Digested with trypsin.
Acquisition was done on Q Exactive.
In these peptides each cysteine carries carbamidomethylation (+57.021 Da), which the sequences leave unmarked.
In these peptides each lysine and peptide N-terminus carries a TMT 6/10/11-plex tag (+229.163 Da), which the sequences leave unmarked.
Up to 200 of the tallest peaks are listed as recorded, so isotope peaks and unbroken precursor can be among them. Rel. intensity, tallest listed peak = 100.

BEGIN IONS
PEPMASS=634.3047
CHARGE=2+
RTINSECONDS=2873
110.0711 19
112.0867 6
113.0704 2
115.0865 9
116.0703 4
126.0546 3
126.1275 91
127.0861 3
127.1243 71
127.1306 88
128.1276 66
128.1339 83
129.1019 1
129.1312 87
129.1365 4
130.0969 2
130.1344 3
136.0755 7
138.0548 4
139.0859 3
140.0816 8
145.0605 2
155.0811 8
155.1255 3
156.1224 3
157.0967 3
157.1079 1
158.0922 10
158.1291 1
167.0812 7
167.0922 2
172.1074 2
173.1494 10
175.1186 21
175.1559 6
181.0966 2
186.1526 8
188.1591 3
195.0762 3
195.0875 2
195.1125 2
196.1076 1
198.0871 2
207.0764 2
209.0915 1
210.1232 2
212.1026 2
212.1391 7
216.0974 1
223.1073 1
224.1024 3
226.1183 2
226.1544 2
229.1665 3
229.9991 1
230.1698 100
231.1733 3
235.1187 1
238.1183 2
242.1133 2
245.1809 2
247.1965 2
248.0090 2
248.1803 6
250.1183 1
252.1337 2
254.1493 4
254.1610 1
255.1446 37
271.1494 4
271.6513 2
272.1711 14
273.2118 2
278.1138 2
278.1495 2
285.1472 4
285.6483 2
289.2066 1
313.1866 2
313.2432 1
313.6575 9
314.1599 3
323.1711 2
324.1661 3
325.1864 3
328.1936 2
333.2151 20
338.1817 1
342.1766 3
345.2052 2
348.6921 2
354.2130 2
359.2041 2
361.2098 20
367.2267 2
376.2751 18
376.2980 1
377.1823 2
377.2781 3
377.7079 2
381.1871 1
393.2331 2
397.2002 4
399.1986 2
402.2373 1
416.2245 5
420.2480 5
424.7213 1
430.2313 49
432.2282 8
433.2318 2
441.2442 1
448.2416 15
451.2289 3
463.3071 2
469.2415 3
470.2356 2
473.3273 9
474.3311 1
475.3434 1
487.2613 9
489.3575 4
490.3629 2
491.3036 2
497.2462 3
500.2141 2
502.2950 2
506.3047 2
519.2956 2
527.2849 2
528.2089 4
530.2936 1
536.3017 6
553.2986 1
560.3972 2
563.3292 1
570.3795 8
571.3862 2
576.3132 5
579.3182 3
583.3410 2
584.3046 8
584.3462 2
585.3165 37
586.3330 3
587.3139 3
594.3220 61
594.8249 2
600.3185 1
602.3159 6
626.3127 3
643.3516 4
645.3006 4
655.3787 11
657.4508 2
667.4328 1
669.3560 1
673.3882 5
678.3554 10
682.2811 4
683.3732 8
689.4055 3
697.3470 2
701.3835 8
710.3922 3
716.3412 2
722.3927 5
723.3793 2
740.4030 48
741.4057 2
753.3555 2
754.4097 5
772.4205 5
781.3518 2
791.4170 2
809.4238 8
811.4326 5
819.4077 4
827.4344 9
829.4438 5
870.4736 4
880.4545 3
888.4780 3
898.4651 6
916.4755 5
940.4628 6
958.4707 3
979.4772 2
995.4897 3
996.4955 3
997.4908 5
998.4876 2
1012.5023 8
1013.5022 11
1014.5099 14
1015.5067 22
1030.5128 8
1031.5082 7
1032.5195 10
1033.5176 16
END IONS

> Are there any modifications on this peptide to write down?
Yes, it has phosphorylation on S2.

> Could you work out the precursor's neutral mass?
Taking the proton mass 1.00728 off the m/z and then multiplying by 2 gives 1266.595 Da.

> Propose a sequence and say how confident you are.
{"MS(+79.97)PGVAGSPR": "confident, 99%"}

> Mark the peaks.
cleaved tag 230.1698 | tag reporter 126.1275 | tag reporter 127.1306 | tag reporter 129.1312 | tag reporter 128.1339 | tag reporter 127.1243 | tag reporter 128.1276 | b2-H3PO4 430.2313 | y8 740.4030 | y2-NH3 255.1446 | p-H3PO4^2+ 585.3165 | y1 175.1186 | a1 333.2151 | b1 361.2098 | y2 272.1711 | y1-NH3 158.0922 | y5 487.2613 | b5-H3PO4 683.3732 | b4-H3PO4 584.3046 | y9-H3PO4 809.4238 | immonium R-NH3 112.0867 | b8-H3PO4 898.4651 | b7-H3PO4 811.4326 | y8-H2O 722.3927 | y4 416.2245 | b6-H3PO4 754.4097 | int. PGV 254.1493 | b4 682.2811 | y7 643.3516 | tag reporter 129.1365 | b2 528.2089 | y6 586.3330 | int. GSP-H2O 224.1024 | int. PGVA 325.1864 | y3-NH3 342.1766 | cleaved tag isotope 231.1733 | tag reporter 130.1344 | int. PGVAGS 469.2415 | y8-NH3 723.3793 | a5 753.3555 | y3 359.2041 | a2 500.2141 | y4-NH3 399.1986 | b5 781.3518 | b3-H3PO4 527.2849 | y5-NH3 470.2356 | int. AGS-H2O 198.0871 | y8 isotope 741.4057 | int. GSP 242.1133 | y2-H2O 254.1610 | y1-H2O 157.1079 | int. AGS 216.0974

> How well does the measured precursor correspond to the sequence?
The deviation from the calculated m/z of 634.3070 is -3.6 ppm.